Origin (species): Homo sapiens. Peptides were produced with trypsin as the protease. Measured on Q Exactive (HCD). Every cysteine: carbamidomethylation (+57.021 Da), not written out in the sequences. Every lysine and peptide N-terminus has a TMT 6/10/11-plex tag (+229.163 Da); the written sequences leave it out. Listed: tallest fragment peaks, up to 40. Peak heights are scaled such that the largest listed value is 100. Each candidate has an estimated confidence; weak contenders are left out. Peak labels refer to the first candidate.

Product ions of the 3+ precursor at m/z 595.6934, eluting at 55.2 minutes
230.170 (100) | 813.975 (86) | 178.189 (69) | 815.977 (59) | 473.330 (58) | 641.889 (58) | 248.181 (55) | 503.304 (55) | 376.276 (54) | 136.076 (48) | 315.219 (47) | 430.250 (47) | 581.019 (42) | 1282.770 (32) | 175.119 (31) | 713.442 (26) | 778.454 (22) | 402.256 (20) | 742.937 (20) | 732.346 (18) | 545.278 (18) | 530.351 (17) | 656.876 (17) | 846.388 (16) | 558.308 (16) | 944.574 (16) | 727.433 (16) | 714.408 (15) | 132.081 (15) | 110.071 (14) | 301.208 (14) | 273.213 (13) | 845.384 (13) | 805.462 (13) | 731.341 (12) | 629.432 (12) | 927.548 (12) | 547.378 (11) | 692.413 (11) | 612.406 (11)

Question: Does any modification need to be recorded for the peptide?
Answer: No modifications to list.

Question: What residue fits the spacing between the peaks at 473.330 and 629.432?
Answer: The match is arginine (R): gap 156.102, residue mass 156.101.

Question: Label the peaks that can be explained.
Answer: 376.276 (y1) | 473.330 (y2) | 629.432 (y3) | 315.219 (y3(2+)) | 944.574 (y6) | 1282.770 (y9) | 641.889 (y9(2+)) | 692.413 (y10(2+)) | 742.937 (y11(2+)) | 301.208 (b1) | 402.256 (b2) | 503.304 (b3) | 713.442 (b5) | 656.876 (b10(2+)) | 612.406 (y3-NH3) | 727.433 (y4-NH3) | 927.548 (y6-NH3) | 273.213 (a1) | 230.170 (intact tag)

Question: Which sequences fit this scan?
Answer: ATTPLQTVDRPK
Confidence: 99%